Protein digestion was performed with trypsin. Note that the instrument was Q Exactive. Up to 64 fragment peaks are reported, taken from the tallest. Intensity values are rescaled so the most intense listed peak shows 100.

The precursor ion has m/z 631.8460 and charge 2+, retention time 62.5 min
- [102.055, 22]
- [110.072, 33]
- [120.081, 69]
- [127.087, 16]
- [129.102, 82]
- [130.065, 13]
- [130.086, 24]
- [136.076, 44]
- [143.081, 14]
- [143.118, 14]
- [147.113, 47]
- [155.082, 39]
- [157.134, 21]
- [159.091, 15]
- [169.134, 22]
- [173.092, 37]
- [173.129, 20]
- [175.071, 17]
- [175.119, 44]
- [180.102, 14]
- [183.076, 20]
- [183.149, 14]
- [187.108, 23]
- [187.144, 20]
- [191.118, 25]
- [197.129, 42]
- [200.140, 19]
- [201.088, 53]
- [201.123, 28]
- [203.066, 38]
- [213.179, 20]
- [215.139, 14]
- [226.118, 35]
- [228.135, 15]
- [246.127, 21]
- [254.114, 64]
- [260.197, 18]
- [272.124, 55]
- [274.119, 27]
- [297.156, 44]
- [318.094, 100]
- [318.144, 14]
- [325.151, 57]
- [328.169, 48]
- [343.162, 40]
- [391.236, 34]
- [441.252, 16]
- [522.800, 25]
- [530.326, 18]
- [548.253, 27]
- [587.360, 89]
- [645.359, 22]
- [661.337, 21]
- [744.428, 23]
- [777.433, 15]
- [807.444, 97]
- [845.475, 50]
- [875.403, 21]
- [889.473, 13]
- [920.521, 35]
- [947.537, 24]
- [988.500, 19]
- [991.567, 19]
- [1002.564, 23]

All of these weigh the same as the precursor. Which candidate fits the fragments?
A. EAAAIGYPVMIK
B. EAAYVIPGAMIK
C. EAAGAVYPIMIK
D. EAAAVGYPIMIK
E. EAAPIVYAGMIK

Final answer: A, EAAAIGYPVMIK. A count of matched b and y ions gives 10 for A, 6 for B, 6 for C, 8 for D and 6 for E.

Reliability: very high, 99%
Ion assignments: 102.055 [a1], 129.102 [y1-H2O], 130.086 [y1-NH3], 136.076 [imm(Y)], 147.113 [y1], 173.092 [a2], 183.076 [b2-H2O], 201.088 [b2], 254.114 [b3-H2O], 260.197 [y2], 272.124 [b3], 318.144 [int(GYP)], 325.151 [b4-H2O], 328.169 [int(PVM)], 343.162 [b4], 391.236 [y3], 441.252 [int(PVMI)], 587.360 [y5], 807.444 [y7], 920.521 [y8], 991.567 [y9]
Probably co-isolated: SDDVTVDAGLAAK, charge 2, m/z 631.32; its peaks: 203.066 [b2], 318.094 [b3], 530.326 [y6], 645.359 [y7], 744.428 [y8], 845.475 [y9]